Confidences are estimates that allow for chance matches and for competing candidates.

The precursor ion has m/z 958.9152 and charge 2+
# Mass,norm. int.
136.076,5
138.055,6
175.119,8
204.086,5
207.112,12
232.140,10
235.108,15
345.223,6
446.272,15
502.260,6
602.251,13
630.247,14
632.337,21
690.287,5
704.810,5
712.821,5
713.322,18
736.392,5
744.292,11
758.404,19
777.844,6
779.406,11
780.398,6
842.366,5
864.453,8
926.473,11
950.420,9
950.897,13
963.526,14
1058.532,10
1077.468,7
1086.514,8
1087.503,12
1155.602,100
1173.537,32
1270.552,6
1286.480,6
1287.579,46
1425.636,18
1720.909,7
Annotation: 175.119 y1 +R | 232.140 y2 +G | 345.223 y3 +I | 446.272 y4 +T | 632.337 y6 +GE | 779.406 y7 +F | 926.473 y8 +F | 1086.514 y9 +C(cam) | 1173.537 y10 +S | 1287.579 y11 +N | 712.821 y12++ +H | 235.108 b2 +AY | 630.247 b5 +EEH | 744.292 b6 +N | 1270.552 y11-NH3 | 207.112 a2 | 136.076 Y immonium
Best candidate: AYEEHNSC(cam)FFGETIGR (firm)
Molecular formula: C83H117N23O28S
Calculated mass: 1915.8159 Da
Bond coverage: 12 of 15
From protein: Aldose 1-epimerase (SMACR_06055, A0A8S8ZMC0)
Location: 34-49
Protein's organism: Sordaria macrospora
Residues the ladder does not order: A1-Y2, G11-E12

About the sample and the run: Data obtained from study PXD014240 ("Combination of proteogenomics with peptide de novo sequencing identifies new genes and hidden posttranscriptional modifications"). The sample was taken from Sordaria macrospora. Experimental condition: strain: R19027 (wild type); genotype: wild type; genome: PRJNA391581; material: mycelium; time: 7 days; medium: BMM liquid medium; method: trypsin digestion, pH 8. The enzyme used for digestion was trypsin.